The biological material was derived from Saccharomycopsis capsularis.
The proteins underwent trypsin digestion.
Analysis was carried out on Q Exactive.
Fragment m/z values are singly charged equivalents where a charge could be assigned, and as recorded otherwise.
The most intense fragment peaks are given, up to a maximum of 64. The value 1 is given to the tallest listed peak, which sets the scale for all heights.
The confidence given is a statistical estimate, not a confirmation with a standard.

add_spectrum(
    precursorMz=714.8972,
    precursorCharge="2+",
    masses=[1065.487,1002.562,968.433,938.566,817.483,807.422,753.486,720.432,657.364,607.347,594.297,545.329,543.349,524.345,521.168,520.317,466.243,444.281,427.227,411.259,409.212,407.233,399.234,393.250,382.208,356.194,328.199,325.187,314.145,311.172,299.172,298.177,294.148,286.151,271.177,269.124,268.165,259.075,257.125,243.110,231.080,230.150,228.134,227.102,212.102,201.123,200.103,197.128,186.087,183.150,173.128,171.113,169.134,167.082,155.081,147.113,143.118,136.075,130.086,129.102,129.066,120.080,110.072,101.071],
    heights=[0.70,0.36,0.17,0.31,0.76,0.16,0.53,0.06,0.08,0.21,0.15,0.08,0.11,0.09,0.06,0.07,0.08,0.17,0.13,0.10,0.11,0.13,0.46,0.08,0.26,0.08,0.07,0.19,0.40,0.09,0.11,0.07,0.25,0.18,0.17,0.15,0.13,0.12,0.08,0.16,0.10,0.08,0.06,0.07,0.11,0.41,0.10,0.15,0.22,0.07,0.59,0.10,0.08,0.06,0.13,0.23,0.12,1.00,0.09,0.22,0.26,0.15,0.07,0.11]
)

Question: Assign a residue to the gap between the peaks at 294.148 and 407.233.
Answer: The residue mass of leucine or isoleucine (L/I) is 113.084, which matches the gap of 113.085.

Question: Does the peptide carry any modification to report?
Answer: Yes - oxidation on M14.

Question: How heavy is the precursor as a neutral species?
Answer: Evaluating 2 × (m/z − 1.00728) gives 1427.780 Da.

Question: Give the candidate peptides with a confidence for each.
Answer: GAAGGIGQPLSLLM[+15.9949]K 0.99

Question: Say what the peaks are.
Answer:
- 147.113: y1
- 294.148: y2
- 407.233: y3
- 520.317: y4
- 607.347: y5
- 720.432: y6
- 817.483: y7
- 1002.562: y9
- 129.066: b2
- 200.103: b3
- 257.125: b4
- 314.145: b5
- 427.227: b6
- 129.102: y1-H2O
- 130.086: y1-NH3
- 230.150: y2-CH4SO
- 543.349: y5-CH4SO
- 753.486: y7-CH4SO
- 938.566: y9-CH4SO
- 466.243: b7-H2O
- 594.297: b8-H2O
- 101.071: a2
- 286.151: a5
- 399.234: a6
- 186.087: internal-AGG
- 228.134: internal-GGI
- 298.177: internal-PLS
- 299.172: internal-IGQ
- 356.194: internal-GIGQ
- 411.259: internal-PLSL
- 524.345: internal-PLSLL

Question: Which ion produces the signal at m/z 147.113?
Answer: The peak at m/z 147.113 is assigned to y1, which represents the last residue (K), charge 1+.